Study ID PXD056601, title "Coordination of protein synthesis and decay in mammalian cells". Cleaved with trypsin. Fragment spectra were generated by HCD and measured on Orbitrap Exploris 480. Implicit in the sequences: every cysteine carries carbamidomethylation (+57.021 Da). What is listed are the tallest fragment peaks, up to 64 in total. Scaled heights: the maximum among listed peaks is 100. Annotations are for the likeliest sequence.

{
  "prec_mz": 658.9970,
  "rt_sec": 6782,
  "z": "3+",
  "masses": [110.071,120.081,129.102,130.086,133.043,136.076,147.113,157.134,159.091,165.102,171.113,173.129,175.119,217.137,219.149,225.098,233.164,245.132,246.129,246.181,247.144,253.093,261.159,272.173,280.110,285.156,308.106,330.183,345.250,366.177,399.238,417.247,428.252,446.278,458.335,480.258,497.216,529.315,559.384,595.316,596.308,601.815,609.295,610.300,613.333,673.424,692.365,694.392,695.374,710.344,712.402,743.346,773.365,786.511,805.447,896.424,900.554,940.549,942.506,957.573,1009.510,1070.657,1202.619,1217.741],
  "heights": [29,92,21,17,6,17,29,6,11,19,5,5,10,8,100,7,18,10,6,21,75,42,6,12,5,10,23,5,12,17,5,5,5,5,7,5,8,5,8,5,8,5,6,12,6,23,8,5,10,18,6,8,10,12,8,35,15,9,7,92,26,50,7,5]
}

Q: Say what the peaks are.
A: 147.113: y_1, 246.181: y_2, 692.365: y_6, 805.447: y_7, 942.506: y_8, 1202.619: y_10, 601.815: y_10²⁺, 253.093: b_2, 366.177: b_3, 497.216: b_4, 610.300: b_5, 773.365: b_6, 743.346: b_12²⁺, 129.102: y_1-H2O, 130.086: y_1-NH3, 225.098: a_2, 110.071: Imm-H, 136.076: Imm-Y

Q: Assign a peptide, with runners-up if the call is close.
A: DHLMLYPYHLSDIMVK 99%
Apparently also in the isolation window: VFIGNLNTLVVK, charge 2, m/z 658.90; its peaks: 247.144: b_2, 345.250: y_3, 417.247: b_4, 458.335: y_4, 559.384: y_5, 673.424: y_6, 786.511: y_7, 900.554: y_8, 957.573: y_9, 1070.657: y_10